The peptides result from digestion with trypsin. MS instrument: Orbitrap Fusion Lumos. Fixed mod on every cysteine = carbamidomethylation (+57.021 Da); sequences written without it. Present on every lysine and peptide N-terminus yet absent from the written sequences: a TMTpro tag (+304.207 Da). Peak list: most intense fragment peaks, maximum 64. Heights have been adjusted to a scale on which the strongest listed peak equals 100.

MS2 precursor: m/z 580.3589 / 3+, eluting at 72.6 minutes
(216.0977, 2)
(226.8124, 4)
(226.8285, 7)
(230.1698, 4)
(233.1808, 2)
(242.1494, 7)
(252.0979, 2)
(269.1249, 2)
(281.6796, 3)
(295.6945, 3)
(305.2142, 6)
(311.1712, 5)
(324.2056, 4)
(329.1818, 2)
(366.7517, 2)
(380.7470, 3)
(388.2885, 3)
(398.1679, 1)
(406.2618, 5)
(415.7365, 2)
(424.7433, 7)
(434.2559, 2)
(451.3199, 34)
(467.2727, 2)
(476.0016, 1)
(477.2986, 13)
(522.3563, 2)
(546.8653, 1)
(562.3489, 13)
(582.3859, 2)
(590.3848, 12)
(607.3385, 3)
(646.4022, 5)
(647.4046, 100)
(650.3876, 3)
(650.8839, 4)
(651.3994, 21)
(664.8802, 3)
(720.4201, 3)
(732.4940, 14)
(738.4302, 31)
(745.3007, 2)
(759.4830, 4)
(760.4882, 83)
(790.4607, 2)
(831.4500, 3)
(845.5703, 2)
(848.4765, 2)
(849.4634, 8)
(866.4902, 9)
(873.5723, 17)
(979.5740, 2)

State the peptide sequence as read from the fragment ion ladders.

The 3+ precursor ion, m/z 580.3589, has neutral mass 1738.055 Da.

y ions: C-terminus first, starting mass water plus a proton (19.018):
y1 451.3199: +432.3021 = K(+304.21)
y3 651.3994: +200.0795 = possibly A + E (order not shown)
y4 738.4302: +87.0308 = S
y5 866.4902: +128.0600 = Q
y6 979.5740: +113.0838 = L/I
The gap from the last y ion to the whole peptide (MH+) is 759.49, which corresponds to a stretch that the mass alone does not identify

Take a proton (1.007) as the start and read the b series from the N-terminus:
b1 406.2618: +405.2545 = T with the terminal +304.21
b2 477.2986: +71.0368 = A
b3 590.3848: +113.0862 = L/I
b4 647.4046: +57.0198 = G
b5 760.4882: +113.0836 = L/I
b6 873.5723: +113.0841 = L/I

Sequence with mass gaps: TALGLLQS[200.0795]K. Mass does not tell L from I, so L stands for either.

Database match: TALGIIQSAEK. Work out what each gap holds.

200.0795 = AE (calculated 200.080)
Calculated mass 1738.049 Da; observed 1738.055 Da.

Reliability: 99%
Ions assigned: 647.4046 [b4+] | 760.4882 [b5+] | 451.3199 [y1+] | 738.4302 [y4+] | 651.3994 [y3+] | 873.5723 [b6+] | 732.4940 [a5+] | 477.2986 [b2+] | 562.3489 [y2-H2O+] | 590.3848 [b3+] | 866.4902 [y5+] | 849.4634 [y5-NH3+] | 242.1494 [int IQ] | 424.7433 [y5-H2O++] | 305.2142 [whole tag] | 311.1712 [int IQS-H2O] | 406.2618 [b1+] | 720.4201 [y4-H2O+] | 281.6796 [y2-H2O++] | 848.4765 [y5-H2O+] | 216.0977 [int QS] | 979.5740 [y6+] | 329.1818 [int IQS]